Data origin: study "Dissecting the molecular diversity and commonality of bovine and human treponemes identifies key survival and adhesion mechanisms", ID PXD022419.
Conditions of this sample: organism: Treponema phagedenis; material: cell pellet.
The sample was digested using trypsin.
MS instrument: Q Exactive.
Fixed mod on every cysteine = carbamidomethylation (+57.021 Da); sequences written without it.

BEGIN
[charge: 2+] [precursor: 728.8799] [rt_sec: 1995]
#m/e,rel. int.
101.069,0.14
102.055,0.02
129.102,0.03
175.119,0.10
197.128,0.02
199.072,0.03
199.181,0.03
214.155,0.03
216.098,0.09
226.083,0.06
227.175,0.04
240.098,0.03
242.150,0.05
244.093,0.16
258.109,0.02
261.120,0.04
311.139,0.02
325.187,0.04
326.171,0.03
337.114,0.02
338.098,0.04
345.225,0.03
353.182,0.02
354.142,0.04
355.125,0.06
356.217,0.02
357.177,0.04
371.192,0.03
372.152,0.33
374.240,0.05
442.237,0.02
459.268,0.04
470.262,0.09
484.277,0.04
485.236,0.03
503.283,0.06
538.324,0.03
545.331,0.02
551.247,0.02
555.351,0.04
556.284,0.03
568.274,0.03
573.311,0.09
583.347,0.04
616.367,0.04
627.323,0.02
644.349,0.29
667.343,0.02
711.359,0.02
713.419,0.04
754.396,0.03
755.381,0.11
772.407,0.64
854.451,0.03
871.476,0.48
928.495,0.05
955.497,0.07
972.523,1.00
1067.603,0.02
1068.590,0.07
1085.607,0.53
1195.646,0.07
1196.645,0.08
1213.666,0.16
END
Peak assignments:
y1 +R	175.119
y3 +GI	345.225
y4 +N	459.268
y5 +N	573.311
y6 +A	644.349
y7 +Q	772.407
y8 +V	871.476
y9 +T	972.523
y10 +L	1085.607
y11 +Q	1213.666
b2 +NE	244.093
b3 +Q	372.152
b4 +L	485.236
y4-NH3	442.237
y5-NH3	556.284
y6-NH3	627.323
y7-NH3	755.381
y8-NH3	854.451
y9-NH3	955.497
y10-H2O	1067.603
y10-NH3	1068.590
y11-H2O	1195.646
y11-NH3	1196.645
b2-H2O	226.083
b3-H2O	354.142
b3-NH3	355.125
b5-H2O	568.274
b6-H2O	667.343
a2	216.098
internal QL-CO	214.155
internal EQ-H2O	240.098
internal QL	242.150
internal EQ	258.109
internal EQL-H2O	353.182
internal EQL	371.192
E immonium	102.055
Best hit: NEQLTVQANNGIR, probability 99%
Mods: none
Precursor error: +1.5 ppm
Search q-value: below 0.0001
Precursor neutral mass: 1455.745 Da